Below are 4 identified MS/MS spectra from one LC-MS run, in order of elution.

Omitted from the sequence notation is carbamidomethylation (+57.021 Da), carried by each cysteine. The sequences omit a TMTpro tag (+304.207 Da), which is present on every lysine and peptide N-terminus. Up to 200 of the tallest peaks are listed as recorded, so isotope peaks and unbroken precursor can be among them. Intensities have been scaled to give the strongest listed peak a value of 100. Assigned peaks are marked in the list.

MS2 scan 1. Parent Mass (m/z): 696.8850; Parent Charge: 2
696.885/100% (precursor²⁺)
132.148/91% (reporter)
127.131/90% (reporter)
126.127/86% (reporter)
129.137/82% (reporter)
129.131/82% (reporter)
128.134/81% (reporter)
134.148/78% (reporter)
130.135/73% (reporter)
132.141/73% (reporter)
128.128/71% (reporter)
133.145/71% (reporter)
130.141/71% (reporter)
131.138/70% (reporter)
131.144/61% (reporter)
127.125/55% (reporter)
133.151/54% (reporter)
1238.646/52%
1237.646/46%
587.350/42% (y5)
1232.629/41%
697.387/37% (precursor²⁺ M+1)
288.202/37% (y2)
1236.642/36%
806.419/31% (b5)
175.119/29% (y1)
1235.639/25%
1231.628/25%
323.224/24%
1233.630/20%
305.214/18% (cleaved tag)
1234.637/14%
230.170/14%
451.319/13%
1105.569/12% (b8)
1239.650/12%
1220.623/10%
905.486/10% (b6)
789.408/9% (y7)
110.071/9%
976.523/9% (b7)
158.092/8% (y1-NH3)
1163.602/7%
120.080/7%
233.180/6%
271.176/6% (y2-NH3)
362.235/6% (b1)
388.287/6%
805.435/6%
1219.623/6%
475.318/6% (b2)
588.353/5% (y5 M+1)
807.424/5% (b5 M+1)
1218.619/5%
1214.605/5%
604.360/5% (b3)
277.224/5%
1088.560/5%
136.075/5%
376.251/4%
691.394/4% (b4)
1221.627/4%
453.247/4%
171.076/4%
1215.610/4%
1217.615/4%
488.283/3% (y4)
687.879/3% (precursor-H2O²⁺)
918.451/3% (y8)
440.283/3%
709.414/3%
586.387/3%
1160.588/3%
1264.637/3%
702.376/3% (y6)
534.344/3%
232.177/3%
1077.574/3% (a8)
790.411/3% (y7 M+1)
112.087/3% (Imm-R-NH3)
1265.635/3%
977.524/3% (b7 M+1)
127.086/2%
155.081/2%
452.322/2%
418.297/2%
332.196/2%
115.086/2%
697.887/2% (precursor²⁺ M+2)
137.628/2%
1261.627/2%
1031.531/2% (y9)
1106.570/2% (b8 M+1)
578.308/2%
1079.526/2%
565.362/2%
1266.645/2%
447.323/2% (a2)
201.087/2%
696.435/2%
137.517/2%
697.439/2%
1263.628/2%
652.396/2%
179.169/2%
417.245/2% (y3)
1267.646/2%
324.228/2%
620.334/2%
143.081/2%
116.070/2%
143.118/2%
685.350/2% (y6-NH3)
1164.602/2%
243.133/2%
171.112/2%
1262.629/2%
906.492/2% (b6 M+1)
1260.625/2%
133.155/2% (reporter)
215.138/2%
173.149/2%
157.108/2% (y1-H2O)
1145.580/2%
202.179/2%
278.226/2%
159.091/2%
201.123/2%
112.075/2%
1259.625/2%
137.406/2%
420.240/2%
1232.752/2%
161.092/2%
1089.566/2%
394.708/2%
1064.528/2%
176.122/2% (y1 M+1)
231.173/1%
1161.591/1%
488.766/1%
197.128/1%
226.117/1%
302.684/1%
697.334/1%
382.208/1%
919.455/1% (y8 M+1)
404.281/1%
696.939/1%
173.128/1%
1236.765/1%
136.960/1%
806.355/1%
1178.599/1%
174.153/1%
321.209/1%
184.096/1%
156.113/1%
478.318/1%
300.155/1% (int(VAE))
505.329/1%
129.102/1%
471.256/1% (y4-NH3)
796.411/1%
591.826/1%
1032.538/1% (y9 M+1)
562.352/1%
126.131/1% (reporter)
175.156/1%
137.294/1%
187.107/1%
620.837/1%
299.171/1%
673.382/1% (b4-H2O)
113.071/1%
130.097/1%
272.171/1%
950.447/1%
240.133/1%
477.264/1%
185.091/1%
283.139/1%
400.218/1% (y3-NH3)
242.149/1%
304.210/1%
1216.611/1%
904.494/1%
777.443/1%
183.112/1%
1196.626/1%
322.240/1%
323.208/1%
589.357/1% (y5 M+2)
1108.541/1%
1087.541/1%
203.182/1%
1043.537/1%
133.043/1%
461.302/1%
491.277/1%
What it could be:
#1 GLESDVAELR (99%)
Mods: only the fixed ones; Calculated monoisotopic mass: 1391.7581 Da; Bonds covered: 9 of 9; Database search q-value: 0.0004; Observed mass: 1391.755 Da

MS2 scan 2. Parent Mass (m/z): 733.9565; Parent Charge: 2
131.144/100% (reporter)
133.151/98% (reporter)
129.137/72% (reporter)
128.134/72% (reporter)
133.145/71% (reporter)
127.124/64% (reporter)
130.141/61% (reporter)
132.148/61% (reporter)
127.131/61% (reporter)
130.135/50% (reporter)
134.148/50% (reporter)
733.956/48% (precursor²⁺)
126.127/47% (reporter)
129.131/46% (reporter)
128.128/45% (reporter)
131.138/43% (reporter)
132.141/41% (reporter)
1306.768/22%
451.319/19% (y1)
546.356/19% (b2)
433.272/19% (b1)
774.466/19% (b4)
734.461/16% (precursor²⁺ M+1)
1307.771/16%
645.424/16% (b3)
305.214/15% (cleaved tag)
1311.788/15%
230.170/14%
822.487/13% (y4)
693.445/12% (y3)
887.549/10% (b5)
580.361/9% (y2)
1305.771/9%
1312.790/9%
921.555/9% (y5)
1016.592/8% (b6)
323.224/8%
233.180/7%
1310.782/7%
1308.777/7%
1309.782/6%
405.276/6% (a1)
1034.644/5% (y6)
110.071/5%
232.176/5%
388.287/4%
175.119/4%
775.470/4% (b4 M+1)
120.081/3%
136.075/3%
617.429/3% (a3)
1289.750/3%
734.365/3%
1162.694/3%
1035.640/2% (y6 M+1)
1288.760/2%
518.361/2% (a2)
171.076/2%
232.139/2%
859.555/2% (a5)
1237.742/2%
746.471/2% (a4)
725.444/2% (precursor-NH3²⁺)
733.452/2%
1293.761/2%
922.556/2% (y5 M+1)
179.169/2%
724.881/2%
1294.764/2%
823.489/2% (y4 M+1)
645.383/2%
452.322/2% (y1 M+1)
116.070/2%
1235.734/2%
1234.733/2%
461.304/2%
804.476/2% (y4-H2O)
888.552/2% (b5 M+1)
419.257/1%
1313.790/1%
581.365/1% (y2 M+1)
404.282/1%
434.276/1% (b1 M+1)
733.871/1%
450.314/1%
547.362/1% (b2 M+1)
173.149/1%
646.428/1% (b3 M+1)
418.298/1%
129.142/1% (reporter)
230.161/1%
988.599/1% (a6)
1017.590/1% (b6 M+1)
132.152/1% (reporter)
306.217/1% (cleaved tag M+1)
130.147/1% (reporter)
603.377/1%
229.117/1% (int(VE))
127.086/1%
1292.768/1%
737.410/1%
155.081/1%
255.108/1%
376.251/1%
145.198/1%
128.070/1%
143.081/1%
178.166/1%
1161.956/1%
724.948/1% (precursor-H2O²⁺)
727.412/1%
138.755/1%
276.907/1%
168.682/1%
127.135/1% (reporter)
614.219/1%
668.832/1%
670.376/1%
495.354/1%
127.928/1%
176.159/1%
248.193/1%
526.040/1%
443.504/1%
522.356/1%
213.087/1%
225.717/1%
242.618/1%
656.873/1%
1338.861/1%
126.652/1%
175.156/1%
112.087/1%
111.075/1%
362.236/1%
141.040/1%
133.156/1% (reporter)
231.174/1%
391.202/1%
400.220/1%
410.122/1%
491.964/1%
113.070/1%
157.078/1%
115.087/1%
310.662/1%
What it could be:
#1 QLVEIEK (95%)
Mods: only the fixed ones; Calculated monoisotopic mass: 1465.9001 Da; Bonds covered: 6 of 6; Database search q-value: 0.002; Observed mass: 1465.898 Da

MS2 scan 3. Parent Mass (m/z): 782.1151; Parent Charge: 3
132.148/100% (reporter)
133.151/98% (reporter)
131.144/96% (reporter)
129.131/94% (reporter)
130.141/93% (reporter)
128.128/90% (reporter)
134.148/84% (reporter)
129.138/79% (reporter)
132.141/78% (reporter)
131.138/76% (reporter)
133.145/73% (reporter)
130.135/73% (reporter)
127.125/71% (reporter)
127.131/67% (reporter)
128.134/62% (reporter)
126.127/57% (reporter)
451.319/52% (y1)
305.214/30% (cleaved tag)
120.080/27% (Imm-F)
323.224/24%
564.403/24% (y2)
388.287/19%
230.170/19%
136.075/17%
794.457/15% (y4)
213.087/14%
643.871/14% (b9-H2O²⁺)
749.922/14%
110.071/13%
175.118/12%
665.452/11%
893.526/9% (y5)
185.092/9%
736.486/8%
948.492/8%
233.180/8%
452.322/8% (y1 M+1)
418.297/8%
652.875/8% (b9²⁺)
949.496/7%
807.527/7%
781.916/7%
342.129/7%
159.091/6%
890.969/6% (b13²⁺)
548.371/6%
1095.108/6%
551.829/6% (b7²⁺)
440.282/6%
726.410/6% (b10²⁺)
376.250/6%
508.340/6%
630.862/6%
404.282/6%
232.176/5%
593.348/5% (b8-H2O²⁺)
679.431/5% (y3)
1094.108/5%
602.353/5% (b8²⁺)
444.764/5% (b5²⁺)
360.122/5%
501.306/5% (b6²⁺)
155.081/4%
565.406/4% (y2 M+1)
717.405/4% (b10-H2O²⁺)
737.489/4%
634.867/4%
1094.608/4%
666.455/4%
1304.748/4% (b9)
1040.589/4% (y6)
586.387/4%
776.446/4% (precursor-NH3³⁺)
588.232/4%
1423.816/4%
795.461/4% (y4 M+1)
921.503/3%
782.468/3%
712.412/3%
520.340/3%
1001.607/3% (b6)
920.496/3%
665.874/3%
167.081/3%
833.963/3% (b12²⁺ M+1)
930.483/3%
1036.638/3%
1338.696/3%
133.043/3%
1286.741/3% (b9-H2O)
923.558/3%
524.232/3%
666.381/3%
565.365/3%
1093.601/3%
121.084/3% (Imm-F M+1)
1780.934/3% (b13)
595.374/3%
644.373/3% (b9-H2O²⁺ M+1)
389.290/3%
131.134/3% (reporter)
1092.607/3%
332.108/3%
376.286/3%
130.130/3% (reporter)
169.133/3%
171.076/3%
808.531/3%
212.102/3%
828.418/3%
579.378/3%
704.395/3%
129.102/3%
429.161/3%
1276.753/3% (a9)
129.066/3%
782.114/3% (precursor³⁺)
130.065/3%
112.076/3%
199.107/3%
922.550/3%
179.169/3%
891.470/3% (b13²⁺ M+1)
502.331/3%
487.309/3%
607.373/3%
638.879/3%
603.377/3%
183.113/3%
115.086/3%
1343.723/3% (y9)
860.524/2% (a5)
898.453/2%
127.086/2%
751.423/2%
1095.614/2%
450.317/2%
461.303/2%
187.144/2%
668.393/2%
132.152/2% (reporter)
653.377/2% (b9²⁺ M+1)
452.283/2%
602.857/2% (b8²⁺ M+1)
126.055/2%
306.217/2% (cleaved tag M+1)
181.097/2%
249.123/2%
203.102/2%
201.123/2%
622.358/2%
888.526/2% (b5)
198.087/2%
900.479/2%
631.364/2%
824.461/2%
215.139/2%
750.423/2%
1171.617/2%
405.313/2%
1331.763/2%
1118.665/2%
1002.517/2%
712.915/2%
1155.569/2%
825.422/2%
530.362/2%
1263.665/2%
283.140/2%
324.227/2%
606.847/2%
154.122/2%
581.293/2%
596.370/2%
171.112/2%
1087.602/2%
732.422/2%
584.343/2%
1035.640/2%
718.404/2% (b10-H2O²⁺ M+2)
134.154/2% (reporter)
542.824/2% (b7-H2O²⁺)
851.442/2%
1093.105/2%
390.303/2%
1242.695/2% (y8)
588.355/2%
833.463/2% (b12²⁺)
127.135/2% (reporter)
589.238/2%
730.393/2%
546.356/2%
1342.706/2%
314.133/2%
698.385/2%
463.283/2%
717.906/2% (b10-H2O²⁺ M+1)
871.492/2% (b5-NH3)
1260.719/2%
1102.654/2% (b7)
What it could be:
#1 NRDVVLTTTFVDDIK (99%)
Mods: only the fixed ones; Calculated monoisotopic mass: 2343.3295 Da; Bonds covered: 10 of 14; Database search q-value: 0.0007; Observed mass: 2343.323 Da

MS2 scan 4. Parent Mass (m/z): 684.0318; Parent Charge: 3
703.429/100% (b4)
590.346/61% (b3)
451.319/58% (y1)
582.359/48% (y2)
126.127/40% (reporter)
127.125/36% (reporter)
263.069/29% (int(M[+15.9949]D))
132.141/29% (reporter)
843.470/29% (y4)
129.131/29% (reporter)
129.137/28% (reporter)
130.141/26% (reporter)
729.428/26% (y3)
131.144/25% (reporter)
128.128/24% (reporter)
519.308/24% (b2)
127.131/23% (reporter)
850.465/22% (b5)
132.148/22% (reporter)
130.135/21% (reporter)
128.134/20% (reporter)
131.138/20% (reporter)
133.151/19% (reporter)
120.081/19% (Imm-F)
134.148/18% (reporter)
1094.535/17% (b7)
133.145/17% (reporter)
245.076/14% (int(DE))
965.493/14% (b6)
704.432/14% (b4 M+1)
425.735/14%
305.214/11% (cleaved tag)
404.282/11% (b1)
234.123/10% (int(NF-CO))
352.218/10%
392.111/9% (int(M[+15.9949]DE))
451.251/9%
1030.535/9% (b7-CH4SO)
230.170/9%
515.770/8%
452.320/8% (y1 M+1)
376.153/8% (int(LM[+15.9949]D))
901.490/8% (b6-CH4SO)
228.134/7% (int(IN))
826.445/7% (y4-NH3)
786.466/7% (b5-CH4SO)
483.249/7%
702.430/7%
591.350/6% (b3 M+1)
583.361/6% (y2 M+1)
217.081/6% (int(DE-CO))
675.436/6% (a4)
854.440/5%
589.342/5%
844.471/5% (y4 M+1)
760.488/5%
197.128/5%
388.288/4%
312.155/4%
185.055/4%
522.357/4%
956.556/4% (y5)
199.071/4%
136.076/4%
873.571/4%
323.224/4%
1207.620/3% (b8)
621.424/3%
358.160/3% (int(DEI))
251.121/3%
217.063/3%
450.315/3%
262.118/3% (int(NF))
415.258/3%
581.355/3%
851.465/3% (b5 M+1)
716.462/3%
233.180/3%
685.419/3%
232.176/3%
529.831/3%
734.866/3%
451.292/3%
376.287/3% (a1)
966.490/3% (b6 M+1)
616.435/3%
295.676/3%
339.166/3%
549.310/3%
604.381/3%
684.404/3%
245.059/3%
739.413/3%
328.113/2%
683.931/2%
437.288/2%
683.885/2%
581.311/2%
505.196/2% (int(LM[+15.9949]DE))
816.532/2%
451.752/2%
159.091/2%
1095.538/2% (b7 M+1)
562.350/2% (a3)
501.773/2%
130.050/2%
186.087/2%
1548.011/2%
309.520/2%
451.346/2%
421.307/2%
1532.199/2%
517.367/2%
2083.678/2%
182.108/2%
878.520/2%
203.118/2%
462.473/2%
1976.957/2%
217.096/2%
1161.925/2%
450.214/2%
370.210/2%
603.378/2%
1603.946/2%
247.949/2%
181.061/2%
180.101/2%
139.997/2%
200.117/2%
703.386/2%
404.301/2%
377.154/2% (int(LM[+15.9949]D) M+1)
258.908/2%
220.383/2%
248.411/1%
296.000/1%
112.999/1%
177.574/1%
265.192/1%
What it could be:
#1 VDALM[+15.9949]DEINFMK (99%)
Mods: oxidation on M5; Calculated monoisotopic mass: 2049.0772 Da; Bonds covered: 11 of 11; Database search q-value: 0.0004; Observed mass: 2049.074 Da

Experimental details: This one is from Homo sapiens. The digest was prepared with trypsin. Fragmentation: HCD; instrument: Orbitrap Exploris 480.